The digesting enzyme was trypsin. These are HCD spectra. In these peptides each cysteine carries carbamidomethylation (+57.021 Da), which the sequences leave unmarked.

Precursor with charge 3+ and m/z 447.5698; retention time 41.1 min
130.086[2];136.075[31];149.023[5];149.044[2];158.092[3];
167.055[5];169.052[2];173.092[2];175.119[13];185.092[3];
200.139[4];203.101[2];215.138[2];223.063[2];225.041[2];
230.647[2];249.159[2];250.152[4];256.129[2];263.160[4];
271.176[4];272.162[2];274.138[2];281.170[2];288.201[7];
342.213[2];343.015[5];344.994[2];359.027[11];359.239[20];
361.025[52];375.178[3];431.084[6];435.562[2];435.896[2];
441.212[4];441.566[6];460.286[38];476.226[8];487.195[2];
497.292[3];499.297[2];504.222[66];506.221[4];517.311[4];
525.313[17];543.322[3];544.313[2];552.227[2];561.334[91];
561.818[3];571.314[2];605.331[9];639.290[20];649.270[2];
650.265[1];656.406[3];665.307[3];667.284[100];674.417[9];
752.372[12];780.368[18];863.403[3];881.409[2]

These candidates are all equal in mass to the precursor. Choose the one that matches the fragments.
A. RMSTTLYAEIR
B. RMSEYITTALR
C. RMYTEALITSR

The answer is B. b and y ions matched to peaks: 4 for A, 14 for B and 1 for C.

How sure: 99%
Fragment ions:
175.12  y1
288.20  y2
359.24  y3
460.29  y4
230.65  y4++
561.33  y5
281.17  y5++
674.42  y6
375.18  b3
504.22  b4
667.28  b5
780.37  b6
881.41  b7
441.21  b7++
158.09  y1-NH3
271.18  y2-NH3
342.21  y3-NH3
543.32  y5-H2O
544.31  y5-NH3
272.16  y5-H2O++
656.41  y6-H2O
487.20  b4-NH3
649.27  b5-H2O
863.40  b7-H2O
476.23  a4
639.29  a5
752.37  a6
441.57  prec-H2O+++
173.09  int TA
185.09  int TT-H2O
203.10  int TT
215.14  int IT
256.13  int TTA-H2O
274.14  int TTA
136.08  Y immonium